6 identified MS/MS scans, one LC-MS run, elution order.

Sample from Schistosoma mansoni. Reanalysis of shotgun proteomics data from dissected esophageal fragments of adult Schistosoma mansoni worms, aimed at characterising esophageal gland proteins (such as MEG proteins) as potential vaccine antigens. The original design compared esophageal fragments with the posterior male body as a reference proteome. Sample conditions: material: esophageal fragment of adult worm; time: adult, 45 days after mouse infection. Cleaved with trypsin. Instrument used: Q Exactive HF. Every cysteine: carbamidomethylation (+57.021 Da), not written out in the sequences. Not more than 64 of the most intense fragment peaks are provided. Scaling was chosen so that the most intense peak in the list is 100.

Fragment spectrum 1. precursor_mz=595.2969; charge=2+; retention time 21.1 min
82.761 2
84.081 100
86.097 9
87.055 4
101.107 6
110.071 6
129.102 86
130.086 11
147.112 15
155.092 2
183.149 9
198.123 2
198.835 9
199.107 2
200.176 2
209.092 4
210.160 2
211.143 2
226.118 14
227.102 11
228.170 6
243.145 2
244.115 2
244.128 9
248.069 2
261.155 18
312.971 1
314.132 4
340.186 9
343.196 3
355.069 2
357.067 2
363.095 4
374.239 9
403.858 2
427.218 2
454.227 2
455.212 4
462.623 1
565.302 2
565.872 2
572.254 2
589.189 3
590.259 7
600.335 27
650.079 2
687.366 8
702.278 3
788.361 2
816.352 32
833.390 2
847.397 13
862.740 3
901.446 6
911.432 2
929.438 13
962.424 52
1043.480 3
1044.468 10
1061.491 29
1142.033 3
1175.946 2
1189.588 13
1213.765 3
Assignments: {"y_1": 147.112, "y_2": 261.155, "y_3": 374.239, "y_5": 600.335, "y_6": 687.366, "y_7": 847.397, "y_8": 962.424, "y_9": 1061.491, "b_2": 228.170, "b_3": 343.196, "b_5": 590.259, "b_7": 816.352, "b_8": 929.438, "b_9": 1043.480, "y_1-H2O": 129.102, "y_1-NH3": 130.086, "y_2-H2O": 243.145, "y_2-NH3": 244.128, "y_9-NH3": 1044.468, "b_2-H2O": 210.160, "b_2-NH3": 211.143, "b_5-H2O": 572.254, "b_8-H2O": 911.432, "a_1": 101.107, "a_2": 200.176, "a_7": 788.361, "a_8": 901.446, "precursor": 1189.588, "PE-CO internal": 199.107, "PE-H2O internal": 209.092, "PE internal": 227.102, "CS internal": 248.069, "SPE internal": 314.132, "PEL internal": 340.186, "DCS internal": 363.095, "SPEL internal": 427.218, "PELN internal": 454.227, "Imm-K-NH3": 84.081, "Imm-L/I": 86.097, "Imm-N": 87.055}
Sequence: KVDCSPELNK
Estimated confidence: 0.99
Share of listed intensity explained: 87%
Species: Schistosoma mansoni
Order not shown by the fragments: P6-E7

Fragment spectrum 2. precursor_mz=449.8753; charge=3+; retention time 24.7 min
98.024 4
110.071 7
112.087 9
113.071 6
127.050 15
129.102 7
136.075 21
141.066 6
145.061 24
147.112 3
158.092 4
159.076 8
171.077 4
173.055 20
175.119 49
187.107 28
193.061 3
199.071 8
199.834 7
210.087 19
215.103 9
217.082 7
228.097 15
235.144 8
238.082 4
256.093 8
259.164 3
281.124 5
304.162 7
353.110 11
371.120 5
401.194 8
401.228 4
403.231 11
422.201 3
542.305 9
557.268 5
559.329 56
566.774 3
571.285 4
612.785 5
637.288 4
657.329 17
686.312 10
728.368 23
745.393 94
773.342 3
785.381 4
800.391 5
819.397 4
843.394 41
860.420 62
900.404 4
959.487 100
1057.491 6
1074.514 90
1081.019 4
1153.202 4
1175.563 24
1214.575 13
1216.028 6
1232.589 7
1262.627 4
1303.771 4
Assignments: {"y_1": 175.119, "y_2": 304.162, "y_3": 403.231, "y_4": 559.329, "y_6": 745.393, "y_7": 860.420, "y_8": 959.487, "y_9": 1074.514, "y_10": 1175.563, "y_11": 1232.589, "b_2": 173.055, "y_1-NH3": 158.092, "y_4-NH3": 542.305, "y_5-NH3": 657.329, "y_6-NH3": 728.368, "y_7-NH3": 843.394, "y_7-NH3(2+)": 422.201, "y_9-NH3": 1057.491, "y_11-H2O": 1214.575, "b_3-H2O": 256.093, "b_4-H2O": 371.120, "a_2": 145.061, "GT-H2O internal": 141.066, "GT internal": 159.076, "DV-CO internal": 187.107, "TD-H2O internal": 199.071, "DV internal": 215.103, "TD internal": 217.082, "Imm-R-NH3": 112.087}
Sequence: DGTDVDADRVER
Estimated confidence: 0.99
Share of listed intensity explained: 77%
Species: Schistosoma mansoni
Order not shown by the fragments: A7-D8

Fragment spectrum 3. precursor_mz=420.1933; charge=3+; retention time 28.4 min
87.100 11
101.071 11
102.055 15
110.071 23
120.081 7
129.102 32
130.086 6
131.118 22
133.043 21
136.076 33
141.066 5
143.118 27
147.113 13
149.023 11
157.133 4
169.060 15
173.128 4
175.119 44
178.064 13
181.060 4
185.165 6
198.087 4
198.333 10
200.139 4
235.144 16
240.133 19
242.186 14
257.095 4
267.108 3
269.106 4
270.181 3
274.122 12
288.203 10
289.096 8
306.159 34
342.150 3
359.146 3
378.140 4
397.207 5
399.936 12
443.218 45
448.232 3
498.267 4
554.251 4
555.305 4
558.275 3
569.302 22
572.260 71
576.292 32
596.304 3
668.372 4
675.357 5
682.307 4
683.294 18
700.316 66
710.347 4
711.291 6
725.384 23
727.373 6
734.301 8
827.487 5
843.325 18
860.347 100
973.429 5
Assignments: {"y_1": 175.119, "y_2": 306.159, "y_3": 443.218, "y_4": 572.260, "y_5": 700.316, "y_6": 860.347, "y_7": 973.429, "y_4-H2O": 554.251, "y_5-H2O": 682.307, "y_5-NH3": 683.294, "y_5-NH3(2+)": 342.150, "y_6-NH3": 843.325, "b_2-H2O": 169.060, "a_1": 102.055, "EH internal": 267.108, "HM internal": 269.106, "GVL internal": 270.181, "LC internal": 274.122, "CQ internal": 289.096, "Imm-Q": 101.071, "Imm-H": 110.071, "Imm-C(cam)": 133.043}
Sequence: EGVLCQEHMR
Estimated confidence: 0.99
Share of listed intensity explained: 55%
Species: Schistosoma mansoni
Order not shown by the fragments: E1-V3

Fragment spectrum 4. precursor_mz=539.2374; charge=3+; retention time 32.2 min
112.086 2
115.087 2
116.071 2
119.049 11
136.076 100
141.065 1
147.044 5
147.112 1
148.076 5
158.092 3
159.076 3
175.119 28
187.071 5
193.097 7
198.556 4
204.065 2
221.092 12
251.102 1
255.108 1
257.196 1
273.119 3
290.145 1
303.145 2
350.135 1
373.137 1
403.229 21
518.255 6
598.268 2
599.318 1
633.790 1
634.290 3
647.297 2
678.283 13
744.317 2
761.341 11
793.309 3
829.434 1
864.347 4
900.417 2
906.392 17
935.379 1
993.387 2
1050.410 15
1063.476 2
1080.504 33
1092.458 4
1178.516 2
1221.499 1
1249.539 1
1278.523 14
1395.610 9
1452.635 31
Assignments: {"y_1": 175.119, "y_2": 290.145, "y_3": 403.229, "y_4": 518.255, "y_5": 647.297, "y_6": 761.341, "y_8": 1080.504, "y_9(2+)": 598.268, "y_10(2+)": 633.790, "y_11": 1395.610, "y_12": 1452.635, "b_2": 221.092, "b_3": 350.135, "y_1-NH3": 158.092, "y_2-NH3": 273.119, "y_6-NH3": 744.317, "y_7-NH3": 900.417, "y_8-NH3": 1063.476, "y_10-NH3": 1249.539, "a_2": 193.097, "GE-CO internal": 159.076, "GE internal": 187.071, "GEAD internal": 373.137, "Imm-R-NH3": 112.086, "Imm-Y": 136.076}
Sequence: YGEADYRNEDLDR
Estimated confidence: 0.99
Share of listed intensity explained: 71%
Species: Schistosoma mansoni
Order not shown by the fragments: Y6-R7

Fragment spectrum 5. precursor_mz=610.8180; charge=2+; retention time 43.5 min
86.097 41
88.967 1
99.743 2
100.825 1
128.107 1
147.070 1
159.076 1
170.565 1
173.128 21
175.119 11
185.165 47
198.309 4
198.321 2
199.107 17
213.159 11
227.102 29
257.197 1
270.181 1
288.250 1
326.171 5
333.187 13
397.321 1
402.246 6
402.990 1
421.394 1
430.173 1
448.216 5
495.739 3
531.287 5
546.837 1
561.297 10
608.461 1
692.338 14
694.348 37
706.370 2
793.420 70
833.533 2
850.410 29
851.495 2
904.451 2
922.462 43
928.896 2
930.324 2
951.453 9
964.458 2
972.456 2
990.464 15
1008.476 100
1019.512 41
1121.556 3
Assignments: {"y_1": 175.119, "y_3": 333.187, "y_4": 448.216, "y_5": 561.297, "y_6": 692.338, "y_8": 850.410, "y_9": 951.453, "y_10": 1008.476, "y_11": 1121.556, "b_2": 213.159, "b_3": 270.181, "y_10-H2O": 990.464, "y_10-H2O(2+)": 495.739, "a_2": 185.165, "GT internal": 159.076, "Imm-L/I": 86.097}
Sequence: VIGTGTMLDSAR
Estimated confidence: 0.99
Share of listed intensity explained: 50%
Order not shown by the fragments: G5-T6, S10-A11

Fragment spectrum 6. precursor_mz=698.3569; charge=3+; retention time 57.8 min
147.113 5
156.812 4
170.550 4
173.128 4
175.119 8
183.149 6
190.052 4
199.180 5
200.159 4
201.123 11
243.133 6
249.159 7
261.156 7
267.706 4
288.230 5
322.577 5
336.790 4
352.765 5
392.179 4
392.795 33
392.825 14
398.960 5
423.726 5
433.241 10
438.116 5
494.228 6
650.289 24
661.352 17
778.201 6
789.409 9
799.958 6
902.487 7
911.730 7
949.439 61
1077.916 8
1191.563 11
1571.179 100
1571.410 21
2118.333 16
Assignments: {"y_1": 147.113, "y_2": 261.156, "y_4": 433.241, "y_6": 661.352, "y_7": 789.409, "y_8": 902.487, "b_5": 650.289, "b_8": 949.439, "b_10": 1191.563}
Sequence: RYESNIADLEIQLDTANK
Estimated confidence: 0.90
Share of listed intensity explained: 32%
Order not shown by the fragments: R1-N5, I6-D8, L9-E10, L13-D14, T15-A16